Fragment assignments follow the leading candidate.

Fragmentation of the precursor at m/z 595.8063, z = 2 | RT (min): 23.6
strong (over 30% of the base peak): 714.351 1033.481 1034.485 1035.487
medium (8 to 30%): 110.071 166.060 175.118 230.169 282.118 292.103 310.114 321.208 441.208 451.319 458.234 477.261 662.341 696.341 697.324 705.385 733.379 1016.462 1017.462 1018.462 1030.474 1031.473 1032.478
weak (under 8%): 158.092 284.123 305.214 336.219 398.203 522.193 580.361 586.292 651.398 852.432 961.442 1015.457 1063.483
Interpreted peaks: y1-NH3 = 158.092; y1 = 175.118; PGE internal = 284.123; whole tag = 305.214; y4-NH3 = 441.208; y4 = 458.234; b2 = 477.261; y6 = 586.292; b4 = 662.341; y7-H2O = 696.341; y7-NH3 = 697.324; a5 = 705.385; y7 = 714.351; b5 = 733.379
Best hit: [TMTpro]-GDQGAPGER [99%]
Chemical formula: C42[13C]7H80N14[15N]2O18 | Calculated mass: 1189.6012 Da | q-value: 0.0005 | Organism: Homo sapiens

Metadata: The sample was sourced from Homo sapiens. The sample: strain: IMR-90; material: lung fibroblast culture supernatant (secretome); method: TMT multiplexed, Orbitrap Fusion Lumos; extract: tryptic peptides. Digestion of the proteins employed trypsin.